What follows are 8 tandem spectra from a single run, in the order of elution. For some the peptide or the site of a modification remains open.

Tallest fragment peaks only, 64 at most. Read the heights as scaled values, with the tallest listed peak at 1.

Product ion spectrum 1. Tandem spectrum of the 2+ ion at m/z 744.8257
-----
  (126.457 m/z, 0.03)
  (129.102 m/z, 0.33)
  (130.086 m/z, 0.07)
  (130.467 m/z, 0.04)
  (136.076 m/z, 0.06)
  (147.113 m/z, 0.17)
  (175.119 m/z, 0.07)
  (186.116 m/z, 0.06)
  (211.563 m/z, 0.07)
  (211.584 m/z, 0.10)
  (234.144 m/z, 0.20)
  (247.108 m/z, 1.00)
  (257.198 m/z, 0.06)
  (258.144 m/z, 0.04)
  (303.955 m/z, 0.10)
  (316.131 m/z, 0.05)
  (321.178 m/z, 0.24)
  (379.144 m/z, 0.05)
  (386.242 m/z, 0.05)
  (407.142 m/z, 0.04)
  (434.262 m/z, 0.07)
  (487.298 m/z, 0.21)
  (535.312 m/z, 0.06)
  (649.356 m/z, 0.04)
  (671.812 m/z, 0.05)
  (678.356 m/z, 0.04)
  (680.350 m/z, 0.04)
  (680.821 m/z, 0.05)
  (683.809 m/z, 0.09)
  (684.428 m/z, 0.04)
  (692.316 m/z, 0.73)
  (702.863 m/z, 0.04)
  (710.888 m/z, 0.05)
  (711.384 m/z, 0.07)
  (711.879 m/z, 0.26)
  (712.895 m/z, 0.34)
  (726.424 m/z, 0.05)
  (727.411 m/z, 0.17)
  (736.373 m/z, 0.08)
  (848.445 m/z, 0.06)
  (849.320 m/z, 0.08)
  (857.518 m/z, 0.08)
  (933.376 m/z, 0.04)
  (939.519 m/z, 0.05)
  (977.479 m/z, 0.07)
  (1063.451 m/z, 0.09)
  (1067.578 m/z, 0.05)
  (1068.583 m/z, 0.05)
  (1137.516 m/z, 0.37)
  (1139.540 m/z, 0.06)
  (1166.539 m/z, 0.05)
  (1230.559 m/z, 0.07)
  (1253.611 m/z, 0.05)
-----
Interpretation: no reliable match
Observed mass: 1487.637 Da

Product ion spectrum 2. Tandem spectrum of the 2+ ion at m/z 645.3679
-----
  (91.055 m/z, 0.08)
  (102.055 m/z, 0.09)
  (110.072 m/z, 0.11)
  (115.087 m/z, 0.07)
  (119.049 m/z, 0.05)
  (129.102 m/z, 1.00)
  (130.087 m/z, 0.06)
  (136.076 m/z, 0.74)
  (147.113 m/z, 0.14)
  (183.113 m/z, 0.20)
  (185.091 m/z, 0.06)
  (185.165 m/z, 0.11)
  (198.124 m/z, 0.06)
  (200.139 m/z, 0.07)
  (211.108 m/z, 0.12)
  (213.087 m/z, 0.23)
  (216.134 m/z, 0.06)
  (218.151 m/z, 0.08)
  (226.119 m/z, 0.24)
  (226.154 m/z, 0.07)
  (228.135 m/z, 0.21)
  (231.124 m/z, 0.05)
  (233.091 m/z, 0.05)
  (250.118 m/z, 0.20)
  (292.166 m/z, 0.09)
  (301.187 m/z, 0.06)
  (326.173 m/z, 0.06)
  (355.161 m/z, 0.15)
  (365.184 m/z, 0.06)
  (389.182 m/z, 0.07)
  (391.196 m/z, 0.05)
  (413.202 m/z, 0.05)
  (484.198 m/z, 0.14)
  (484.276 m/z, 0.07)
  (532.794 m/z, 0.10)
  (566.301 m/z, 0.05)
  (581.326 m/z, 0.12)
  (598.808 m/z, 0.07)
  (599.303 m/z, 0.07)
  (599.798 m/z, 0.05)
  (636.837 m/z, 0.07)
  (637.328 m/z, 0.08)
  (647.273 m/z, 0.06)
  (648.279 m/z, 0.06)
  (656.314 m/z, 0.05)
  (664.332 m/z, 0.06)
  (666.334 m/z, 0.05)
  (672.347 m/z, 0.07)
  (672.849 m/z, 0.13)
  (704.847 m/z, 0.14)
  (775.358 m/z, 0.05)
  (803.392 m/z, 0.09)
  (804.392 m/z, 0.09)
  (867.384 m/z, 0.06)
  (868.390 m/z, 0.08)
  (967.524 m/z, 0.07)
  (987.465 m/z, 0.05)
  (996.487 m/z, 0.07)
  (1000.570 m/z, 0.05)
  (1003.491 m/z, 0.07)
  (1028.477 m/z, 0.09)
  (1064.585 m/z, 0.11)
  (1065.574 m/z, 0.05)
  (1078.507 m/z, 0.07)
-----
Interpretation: KPPPPTPM[Oxidation]IPAK
Confidence: 0.90
Calculated mass: 1288.7213 Da
Explained intensity: 26%
From protein: Titin (Ttn, A2ASS6)
Observed mass: 1288.721 Da
Assignments:
147.113  y1+ +K
218.151  y2+ +A
967.524  y9+
484.276  y9++
1064.585  y10+ +P
532.794  y10++
581.326  y11++ +P
226.154  b2+ +KP
129.102  y1-H2O+
130.087  y1-NH3+
200.139  y2-H2O+

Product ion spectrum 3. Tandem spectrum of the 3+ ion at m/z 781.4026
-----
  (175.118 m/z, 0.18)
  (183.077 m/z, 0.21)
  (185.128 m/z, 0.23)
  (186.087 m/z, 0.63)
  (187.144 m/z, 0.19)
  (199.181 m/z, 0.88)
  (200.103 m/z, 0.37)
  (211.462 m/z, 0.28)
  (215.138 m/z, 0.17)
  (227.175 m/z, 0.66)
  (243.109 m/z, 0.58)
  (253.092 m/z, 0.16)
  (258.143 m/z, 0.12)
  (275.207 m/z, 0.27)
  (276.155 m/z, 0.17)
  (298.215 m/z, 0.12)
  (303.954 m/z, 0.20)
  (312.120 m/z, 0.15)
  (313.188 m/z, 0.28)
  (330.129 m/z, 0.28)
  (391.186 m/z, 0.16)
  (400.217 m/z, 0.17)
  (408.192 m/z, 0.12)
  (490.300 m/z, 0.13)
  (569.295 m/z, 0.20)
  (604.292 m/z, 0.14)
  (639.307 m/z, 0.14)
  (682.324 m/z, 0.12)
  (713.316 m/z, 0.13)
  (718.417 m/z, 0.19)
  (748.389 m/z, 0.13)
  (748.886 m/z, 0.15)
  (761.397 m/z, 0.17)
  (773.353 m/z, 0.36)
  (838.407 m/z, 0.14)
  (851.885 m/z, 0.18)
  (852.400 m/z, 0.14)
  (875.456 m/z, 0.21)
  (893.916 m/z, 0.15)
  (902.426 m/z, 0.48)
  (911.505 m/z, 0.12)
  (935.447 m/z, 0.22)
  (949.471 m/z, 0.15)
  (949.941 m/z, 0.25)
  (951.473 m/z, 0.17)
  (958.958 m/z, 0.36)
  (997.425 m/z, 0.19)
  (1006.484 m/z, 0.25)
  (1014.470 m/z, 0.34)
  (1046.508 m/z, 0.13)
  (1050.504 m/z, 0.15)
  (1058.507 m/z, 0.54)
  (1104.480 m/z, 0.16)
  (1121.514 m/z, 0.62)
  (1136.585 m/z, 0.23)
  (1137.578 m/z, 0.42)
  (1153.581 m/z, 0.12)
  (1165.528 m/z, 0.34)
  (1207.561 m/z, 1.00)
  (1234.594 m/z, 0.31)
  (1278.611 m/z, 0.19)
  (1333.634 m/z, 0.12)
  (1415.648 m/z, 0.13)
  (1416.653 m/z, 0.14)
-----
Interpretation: ILAQITGTEHLTESENDNTKK
Confidence: 0.99
Calculated mass: 2341.1761 Da
Explained intensity: 36%
From protein: PDZ and LIM domain protein 5 (Pdlim5, Q8CI51)
Observed mass: 2341.186 Da
Assignments:
275.207  y2+ +KK
490.300  y4+ +NT
935.447  y8+
1165.528  y10+ +TE
1278.611  y11+ +L
1415.648  y12+ +H
851.885  y15++ +GTE
902.426  y16++ +T
958.958  y17++ +I
682.324  y18+++ +Q
1058.507  y19++ +A
227.175  b2+ +IL
298.215  b3+ +A
893.916  y16-NH3++
949.941  y17-H2O++
1014.470  y18-NH3++
199.181  a2+
313.188  int. LAQ
400.217  int. QITG
1416.653  y12+ isotope

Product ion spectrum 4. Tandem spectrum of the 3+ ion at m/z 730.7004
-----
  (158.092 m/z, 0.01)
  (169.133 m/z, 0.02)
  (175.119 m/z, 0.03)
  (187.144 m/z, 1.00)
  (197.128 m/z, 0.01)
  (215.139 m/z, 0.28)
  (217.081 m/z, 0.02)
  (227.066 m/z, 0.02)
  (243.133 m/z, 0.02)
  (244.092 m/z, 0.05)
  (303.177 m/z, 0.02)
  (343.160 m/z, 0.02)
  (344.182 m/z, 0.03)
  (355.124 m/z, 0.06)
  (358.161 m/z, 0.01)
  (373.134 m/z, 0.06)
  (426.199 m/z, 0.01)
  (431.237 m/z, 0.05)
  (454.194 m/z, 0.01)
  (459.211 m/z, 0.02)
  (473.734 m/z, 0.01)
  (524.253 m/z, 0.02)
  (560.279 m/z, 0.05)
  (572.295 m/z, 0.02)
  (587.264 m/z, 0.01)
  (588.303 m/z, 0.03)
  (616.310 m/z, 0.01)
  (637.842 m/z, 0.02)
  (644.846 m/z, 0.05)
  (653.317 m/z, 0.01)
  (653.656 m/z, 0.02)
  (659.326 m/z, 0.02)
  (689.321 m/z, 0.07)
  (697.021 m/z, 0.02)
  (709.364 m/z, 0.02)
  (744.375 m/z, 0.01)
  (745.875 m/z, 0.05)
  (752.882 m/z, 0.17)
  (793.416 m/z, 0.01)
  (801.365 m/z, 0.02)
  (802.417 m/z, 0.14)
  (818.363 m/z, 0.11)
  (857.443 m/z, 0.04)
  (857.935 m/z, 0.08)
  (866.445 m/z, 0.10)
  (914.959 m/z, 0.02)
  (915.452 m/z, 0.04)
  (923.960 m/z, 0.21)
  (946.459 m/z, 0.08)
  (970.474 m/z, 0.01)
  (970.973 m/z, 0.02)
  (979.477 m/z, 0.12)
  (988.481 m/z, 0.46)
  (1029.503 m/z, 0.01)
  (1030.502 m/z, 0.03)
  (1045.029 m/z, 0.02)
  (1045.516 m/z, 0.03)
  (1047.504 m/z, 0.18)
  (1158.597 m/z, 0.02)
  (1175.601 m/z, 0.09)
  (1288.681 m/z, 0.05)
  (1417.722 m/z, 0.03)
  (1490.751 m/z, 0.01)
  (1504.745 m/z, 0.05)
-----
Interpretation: TLEDQVSELKTKEEEQQR
Confidence: 0.99
Calculated mass: 2189.0812 Da
Explained intensity: 93%
From protein: Myosin-1 (Myh1, Q5SX40)
Observed mass: 2189.079 Da
Assignments:
175.119  y1+ +R
303.177  y2+ +Q
431.237  y3+ +Q
560.279  y4+ +E
689.321  y5+ +E
818.363  y6+ +E
946.459  y7+ +K
473.734  y7++
1047.504  y8+ +T
524.253  y8++
1175.601  y9+ +K
588.303  y9++
1288.681  y10+ +L
644.846  y10++
1417.722  y11+ +E
709.364  y11++
1504.745  y12+ +S
752.882  y12++
802.417  y13++ +V
866.445  y14++ +Q
923.960  y15++ +D
616.310  y15+++
988.481  y16++ +E
659.326  y16+++
1045.029  y17++ +L
697.021  y17+++
215.139  b2+ +TL
344.182  b3+ +E
459.211  b4+ +D
587.264  b5+ +Q
572.295  b10++
158.092  y1-NH3+
1029.503  y8-H2O+
744.375  y12-NH3++
793.416  y13-H2O++
857.443  y14-H2O++
857.935  y14-NH3++
914.959  y15-H2O++
915.452  y15-NH3++
979.477  y16-H2O++
197.128  b2-H2O+
187.144  a2+
217.081  int. SE
243.133  int. LE
244.092  int. DQ
343.160  int. DQV
355.124  int. EDQ-H2O
358.161  int. LED
373.134  int. EDQ

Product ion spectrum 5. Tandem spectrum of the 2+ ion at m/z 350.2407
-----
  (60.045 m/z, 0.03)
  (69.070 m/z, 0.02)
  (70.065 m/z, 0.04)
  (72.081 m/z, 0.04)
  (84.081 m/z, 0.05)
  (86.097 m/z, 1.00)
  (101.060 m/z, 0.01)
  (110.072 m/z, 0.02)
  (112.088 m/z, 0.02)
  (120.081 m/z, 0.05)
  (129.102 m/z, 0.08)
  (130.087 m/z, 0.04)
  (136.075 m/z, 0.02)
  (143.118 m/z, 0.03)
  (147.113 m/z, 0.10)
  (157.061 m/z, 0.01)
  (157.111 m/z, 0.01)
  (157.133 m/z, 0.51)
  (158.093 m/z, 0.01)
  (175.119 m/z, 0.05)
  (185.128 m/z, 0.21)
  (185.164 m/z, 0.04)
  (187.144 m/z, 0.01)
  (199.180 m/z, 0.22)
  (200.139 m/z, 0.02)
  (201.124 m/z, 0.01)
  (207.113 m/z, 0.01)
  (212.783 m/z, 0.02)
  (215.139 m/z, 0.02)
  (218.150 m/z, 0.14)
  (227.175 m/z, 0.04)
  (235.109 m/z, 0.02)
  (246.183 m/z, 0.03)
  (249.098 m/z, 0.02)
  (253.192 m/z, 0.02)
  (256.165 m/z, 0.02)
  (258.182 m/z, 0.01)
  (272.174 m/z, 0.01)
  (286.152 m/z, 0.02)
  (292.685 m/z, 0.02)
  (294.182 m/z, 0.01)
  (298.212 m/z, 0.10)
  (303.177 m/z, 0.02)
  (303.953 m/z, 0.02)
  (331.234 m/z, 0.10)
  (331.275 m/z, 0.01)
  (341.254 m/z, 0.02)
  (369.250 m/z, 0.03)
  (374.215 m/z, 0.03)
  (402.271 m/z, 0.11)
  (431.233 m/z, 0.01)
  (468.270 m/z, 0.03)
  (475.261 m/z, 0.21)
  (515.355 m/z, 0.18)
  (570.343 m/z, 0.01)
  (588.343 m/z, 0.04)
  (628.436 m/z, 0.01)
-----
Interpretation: ALLALAK
Confidence: 0.95
Calculated mass: 698.4691 Da
Explained intensity: 75%
Observed mass: 698.467 Da
Assignments:
147.113  y1+ +K
218.150  y2+ +A
331.234  y3+ +L
402.271  y4+ +A
515.355  y5+ +L
258.182  y5++
628.436  y6+ +L
185.128  b2+ +AL
298.212  b3+ +L
369.250  b4+ +A
129.102  y1-H2O+
130.087  y1-NH3+
200.139  y2-H2O+
201.124  y2-NH3+
157.133  a2+
341.254  a4+
199.180  int. LL-CO
227.175  int. LL
256.165  int. ALA
84.081  imm(K-NH3)
86.097  imm(L/I)

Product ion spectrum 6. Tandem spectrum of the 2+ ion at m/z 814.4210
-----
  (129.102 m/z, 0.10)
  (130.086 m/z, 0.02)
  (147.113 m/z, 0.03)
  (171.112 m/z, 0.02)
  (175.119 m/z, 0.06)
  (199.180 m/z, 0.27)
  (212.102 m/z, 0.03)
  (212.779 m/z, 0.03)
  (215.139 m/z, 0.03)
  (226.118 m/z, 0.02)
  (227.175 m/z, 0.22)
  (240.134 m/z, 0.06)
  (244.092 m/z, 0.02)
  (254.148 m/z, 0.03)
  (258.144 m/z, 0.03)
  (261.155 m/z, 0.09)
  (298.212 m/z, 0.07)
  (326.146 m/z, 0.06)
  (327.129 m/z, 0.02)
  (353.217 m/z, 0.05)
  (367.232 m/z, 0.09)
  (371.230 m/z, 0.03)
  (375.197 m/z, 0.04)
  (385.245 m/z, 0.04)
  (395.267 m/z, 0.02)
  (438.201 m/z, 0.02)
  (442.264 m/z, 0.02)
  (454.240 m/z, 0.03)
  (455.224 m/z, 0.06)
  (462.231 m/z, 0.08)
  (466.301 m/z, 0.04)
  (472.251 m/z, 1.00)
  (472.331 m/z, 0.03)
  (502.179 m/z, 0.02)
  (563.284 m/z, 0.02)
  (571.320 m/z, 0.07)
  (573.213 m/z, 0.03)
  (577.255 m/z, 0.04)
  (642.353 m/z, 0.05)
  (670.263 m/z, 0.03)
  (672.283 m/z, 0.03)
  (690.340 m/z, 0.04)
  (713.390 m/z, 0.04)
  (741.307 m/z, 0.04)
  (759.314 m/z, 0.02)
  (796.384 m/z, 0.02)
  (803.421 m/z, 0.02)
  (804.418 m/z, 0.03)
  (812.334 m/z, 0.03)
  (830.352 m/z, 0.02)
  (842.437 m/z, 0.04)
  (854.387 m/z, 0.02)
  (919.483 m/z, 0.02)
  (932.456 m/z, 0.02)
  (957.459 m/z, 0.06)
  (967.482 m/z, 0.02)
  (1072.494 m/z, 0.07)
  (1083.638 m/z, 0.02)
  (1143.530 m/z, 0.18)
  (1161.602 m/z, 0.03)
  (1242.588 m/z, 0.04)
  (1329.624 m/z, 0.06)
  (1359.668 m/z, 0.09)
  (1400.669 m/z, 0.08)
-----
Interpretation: unidentified
Observed mass: 1626.827 Da
Several fragments fit a peptide of similar m/z: LIASVADDEAAVPNNK, 2+, precursor 813.92. Ions: y1+ 147.113, b2+ 227.175, y2+ 261.155, b3+ 298.212, y3+ 375.197, b4+ 385.245, y4+ 472.251, y5+ 571.320, y6+ 642.353, y7+ 713.390, y8+ 842.437, y9+ 957.459, y10+ 1072.494, y11+ 1143.530, y13+ 1329.624, y14+ 1400.669

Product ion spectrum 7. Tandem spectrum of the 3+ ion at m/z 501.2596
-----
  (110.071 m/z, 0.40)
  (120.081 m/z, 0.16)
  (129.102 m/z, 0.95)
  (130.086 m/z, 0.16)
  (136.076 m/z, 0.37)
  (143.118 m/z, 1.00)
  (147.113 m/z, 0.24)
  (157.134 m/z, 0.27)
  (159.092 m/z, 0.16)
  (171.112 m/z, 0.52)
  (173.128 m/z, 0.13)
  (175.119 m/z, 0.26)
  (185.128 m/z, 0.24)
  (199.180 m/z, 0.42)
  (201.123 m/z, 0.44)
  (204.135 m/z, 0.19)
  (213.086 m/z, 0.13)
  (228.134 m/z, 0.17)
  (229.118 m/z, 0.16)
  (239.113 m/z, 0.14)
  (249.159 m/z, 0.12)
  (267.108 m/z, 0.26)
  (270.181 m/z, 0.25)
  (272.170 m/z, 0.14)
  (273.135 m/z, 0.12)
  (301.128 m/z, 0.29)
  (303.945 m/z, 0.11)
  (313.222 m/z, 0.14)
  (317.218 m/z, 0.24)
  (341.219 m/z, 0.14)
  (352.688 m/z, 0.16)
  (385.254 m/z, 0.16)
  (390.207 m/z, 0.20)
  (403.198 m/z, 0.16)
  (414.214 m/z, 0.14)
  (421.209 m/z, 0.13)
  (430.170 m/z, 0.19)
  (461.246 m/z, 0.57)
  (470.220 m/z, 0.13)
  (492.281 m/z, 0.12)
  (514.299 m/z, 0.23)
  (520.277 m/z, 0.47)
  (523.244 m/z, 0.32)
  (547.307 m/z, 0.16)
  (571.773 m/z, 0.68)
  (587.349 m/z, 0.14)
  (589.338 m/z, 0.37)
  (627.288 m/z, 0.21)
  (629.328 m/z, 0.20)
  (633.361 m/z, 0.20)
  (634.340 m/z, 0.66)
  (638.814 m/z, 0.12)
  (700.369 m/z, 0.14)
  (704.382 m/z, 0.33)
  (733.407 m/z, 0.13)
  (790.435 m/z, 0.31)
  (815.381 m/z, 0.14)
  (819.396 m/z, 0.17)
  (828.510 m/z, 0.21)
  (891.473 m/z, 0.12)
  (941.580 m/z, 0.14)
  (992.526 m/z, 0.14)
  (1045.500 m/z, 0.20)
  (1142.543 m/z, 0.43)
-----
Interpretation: unassigned
Observed mass: 1500.757 Da
Several fragments fit a peptide of similar m/z: AVGIVATTGVSTEIGK, 3+, precursor 501.62. Ions: y1+ 147.113, b2+ 171.112, y2+ 204.135, b3+ 228.134, y3+ 317.218, b4+ 341.219, y5+ 547.307, y6+ 634.340, y7+ 733.407, y8+ 790.435, y9+ 891.473, y10+ 992.526

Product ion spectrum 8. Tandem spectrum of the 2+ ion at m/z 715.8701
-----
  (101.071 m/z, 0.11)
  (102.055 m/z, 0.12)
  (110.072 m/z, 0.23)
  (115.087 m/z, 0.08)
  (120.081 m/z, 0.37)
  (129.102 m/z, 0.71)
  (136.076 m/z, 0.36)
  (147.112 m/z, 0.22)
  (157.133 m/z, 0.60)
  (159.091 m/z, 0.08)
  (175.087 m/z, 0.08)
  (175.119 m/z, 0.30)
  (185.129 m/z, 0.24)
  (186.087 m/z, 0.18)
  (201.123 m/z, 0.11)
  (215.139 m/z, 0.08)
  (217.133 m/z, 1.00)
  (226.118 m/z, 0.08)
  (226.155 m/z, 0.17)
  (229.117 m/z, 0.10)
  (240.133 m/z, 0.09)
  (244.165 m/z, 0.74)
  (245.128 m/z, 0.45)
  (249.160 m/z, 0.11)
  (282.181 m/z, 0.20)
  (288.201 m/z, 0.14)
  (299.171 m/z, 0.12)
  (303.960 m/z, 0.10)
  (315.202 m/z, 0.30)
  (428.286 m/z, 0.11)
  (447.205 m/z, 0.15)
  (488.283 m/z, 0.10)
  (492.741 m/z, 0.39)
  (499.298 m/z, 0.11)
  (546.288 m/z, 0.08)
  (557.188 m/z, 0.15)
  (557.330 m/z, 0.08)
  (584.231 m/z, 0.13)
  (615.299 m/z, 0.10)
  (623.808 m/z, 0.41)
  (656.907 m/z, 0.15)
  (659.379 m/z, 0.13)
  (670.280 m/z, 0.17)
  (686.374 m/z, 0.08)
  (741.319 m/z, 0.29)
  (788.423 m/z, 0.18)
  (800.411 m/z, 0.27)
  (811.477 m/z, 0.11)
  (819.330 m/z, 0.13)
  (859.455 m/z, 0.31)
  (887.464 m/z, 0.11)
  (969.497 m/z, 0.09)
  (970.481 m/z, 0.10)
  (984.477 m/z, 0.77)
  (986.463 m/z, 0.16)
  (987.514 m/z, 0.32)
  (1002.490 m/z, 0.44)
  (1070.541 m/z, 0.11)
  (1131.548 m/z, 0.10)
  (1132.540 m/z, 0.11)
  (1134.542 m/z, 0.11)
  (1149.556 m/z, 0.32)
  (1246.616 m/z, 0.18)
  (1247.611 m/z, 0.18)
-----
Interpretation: QLRGC[Carbamidomethyl]GRDEALR
Confidence: 0.90
Calculated mass: 1429.7208 Da
Explained intensity: 6%
From protein: Neural retina-specific leucine zipper protein (Nrl, P54846)
Observed mass: 1429.726 Da
Assignments:
175.119  y1+ +R
288.201  y2+ +L
488.283  y4+ +EA
615.299  b5+
101.071  a1+
102.055  imm(E)

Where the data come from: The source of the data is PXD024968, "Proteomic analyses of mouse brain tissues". Sample species: Mus musculus. Tissue proteins run briefly into an SDS-PAGE gel, single band excised, trypsin digested; label-free shotgun LC-MS/MS on a Q Exactive HF; Mascot search against mouse SwissProt. Protein digestion was performed with trypsin. The peptide ions were fragmented by HCD; the mass spectrometer was Q Exactive HF.